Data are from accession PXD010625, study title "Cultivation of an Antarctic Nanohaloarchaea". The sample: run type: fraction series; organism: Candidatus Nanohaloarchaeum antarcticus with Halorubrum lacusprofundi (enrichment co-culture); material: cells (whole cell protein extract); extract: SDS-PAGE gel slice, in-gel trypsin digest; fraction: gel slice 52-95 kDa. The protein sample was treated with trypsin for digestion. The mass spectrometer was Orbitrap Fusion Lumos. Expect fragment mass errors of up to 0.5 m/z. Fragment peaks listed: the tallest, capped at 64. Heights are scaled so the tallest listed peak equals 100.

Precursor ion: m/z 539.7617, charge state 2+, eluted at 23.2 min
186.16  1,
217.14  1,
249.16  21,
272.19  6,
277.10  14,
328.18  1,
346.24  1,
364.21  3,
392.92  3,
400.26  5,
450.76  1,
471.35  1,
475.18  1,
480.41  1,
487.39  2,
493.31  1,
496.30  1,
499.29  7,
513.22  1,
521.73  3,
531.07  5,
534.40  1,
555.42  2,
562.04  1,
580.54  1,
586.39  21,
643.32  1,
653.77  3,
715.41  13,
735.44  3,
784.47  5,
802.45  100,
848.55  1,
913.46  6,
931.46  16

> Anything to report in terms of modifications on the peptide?
None.

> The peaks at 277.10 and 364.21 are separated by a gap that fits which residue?
Between the peaks lies a gap of 87.11, matching serine (S), for which the residue mass is 87.03.

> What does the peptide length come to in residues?
Number of residues: 9.

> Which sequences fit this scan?
1. FESESVQPR (confident)

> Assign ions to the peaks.
249.16 is a2 | 272.19 is y2 | 277.10 is b2 | 364.21 is b3 | 392.92 is y7-H2O++ | 400.26 is y3 | 499.29 is y4 | 586.39 is y5 | 715.41 is y6 | 784.47 is y7-H2O | 802.45 is y7 | 913.46 is y8-H2O | 931.46 is y8

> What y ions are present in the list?
y2, y3, y4, y5, y6, y7 and y8.

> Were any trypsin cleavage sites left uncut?
No missed sites.

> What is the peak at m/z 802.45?
The peak at m/z 802.45 is y7: the last 7 residues (SESVQPR), charge 1+.